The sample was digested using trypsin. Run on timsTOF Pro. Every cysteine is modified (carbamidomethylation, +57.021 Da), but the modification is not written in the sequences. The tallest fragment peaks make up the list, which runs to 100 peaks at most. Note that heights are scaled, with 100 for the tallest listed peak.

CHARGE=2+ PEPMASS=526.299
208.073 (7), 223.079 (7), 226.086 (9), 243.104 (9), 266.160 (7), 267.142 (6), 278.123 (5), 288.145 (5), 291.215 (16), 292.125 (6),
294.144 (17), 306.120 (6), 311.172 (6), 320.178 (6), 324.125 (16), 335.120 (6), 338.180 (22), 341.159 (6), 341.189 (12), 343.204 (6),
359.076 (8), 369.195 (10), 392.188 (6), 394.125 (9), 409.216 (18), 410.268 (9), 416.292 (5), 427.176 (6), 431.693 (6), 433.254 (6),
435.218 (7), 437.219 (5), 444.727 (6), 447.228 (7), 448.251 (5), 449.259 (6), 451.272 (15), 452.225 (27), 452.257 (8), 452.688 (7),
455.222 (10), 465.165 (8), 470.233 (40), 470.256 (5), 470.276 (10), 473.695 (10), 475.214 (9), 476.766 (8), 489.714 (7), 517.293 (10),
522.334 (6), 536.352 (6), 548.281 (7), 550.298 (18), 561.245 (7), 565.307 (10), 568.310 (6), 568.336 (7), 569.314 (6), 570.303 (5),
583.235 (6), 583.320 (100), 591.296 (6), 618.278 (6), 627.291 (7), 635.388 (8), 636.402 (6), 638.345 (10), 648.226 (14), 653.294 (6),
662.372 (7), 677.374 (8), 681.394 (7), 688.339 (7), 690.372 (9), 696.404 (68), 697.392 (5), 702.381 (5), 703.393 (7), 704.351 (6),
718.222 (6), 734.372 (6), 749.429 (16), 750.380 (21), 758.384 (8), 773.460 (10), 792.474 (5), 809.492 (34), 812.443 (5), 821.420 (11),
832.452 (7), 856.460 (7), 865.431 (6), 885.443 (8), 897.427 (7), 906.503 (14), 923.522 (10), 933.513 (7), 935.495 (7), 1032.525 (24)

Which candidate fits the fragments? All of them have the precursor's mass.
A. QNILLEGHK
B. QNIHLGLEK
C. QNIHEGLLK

Which one? A, QNILLEGHK.

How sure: near certain, 99%
Peak labels:
y3: 341.19
y4: 470.23
y5: 583.32
y6: 696.40
y7: 809.49
y8: 923.52
y2-H2O: 266.16
y2-NH3: 267.14
y4-H2O: 452.23
y5-H2O: 565.31
y7-NH3: 792.47
y8-NH3: 906.50
b2-NH3: 226.09
b3-H2O: 338.18
b4-H2O: 451.27
b4-NH3: 452.26
b8-NH3++: 444.73
prec-H2O++: 517.29